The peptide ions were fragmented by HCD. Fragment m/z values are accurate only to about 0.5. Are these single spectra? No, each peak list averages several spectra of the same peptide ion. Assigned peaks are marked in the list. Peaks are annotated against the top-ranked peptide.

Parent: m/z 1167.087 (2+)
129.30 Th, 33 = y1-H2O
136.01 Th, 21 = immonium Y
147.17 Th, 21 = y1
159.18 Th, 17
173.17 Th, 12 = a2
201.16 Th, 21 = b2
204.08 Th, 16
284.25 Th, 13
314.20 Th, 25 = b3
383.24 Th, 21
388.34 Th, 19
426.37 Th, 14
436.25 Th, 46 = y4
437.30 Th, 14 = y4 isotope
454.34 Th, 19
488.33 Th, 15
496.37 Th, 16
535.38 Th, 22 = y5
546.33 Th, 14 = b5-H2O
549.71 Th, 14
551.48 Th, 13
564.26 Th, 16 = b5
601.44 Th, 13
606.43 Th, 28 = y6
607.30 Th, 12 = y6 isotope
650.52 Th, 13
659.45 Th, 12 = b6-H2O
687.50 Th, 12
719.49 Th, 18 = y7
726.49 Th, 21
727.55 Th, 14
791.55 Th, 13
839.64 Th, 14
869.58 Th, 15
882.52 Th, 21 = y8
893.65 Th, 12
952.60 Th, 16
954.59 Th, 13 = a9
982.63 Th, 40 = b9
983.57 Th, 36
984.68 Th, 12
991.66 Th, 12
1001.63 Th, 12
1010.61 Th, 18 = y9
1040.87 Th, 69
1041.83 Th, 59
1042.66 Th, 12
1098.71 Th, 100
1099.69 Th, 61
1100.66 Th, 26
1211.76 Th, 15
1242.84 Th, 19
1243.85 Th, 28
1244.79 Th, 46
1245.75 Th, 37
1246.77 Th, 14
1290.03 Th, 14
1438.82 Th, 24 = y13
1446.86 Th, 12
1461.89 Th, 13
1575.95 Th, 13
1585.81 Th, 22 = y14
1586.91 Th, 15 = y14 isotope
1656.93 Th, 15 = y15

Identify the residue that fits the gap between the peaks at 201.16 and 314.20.
The two peaks differ by 113.04; this matches leucine or isoleucine (L/I), residue mass 113.08.

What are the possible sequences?
AEIYSLAFSNNLQYLAVSSDK [secure, 99%]

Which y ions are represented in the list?
y1, y4, y5, y6, y7, y8, y9, y13, y14 and y15.